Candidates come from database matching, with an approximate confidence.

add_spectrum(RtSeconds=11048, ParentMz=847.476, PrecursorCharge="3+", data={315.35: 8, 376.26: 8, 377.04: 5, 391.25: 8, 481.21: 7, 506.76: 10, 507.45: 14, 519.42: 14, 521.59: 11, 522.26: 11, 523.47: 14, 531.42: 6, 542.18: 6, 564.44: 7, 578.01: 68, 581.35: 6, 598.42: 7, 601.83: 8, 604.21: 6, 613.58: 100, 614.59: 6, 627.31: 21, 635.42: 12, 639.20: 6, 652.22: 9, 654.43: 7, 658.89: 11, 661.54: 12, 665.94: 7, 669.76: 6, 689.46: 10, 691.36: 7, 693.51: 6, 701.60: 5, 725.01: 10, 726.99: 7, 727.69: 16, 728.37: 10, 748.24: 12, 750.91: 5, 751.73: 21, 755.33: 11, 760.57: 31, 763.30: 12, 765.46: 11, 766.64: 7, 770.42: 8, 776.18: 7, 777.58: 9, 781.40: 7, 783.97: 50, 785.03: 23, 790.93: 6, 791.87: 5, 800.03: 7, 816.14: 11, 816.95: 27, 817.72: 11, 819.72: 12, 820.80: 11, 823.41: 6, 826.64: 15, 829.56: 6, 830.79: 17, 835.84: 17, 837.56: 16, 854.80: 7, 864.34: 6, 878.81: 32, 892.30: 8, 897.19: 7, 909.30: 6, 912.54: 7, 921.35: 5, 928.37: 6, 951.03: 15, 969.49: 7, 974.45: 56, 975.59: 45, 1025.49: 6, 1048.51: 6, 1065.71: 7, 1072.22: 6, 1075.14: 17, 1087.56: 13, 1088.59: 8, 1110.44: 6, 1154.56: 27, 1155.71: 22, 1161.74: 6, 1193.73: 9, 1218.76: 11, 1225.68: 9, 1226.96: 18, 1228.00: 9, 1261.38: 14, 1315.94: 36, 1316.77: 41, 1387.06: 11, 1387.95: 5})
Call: [TMT6plex]-RQDLEGLIAPMLPELEALFR [0.99]
Monoisotopic mass: 2539.4035 Da
Share of listed intensity explained: 35%
Protein's organism: Paratrimastix pyriformis
Order not fixed by the main ion series: R1-D3, L4-E5, P13-E14, E16-R20
Annotation: 315.35 (b3^2+); 578.01 (b8^2+); 613.58 (b9^2+); 635.42 (y5); 727.69 (b11^2+); 748.24 (y6); 783.97 (b12^2+); 835.84 (y15^2+); 897.19 (b14^2+); 928.37 (b6); 974.45 (y8); 1087.56 (y9); 1088.59 (y9 iso1); 1154.56 (b8); 1155.71 (b8 iso1); 1218.76 (y10); 1225.68 (b9); 1315.94 (y11)

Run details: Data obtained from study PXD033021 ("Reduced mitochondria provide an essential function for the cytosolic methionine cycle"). The sample is from Paratrimastix pyriformis. Cleavage enzyme: trypsin. Acquired on Orbitrap Fusion with CID. MS2 resolution: low (0.5 m/z tolerance).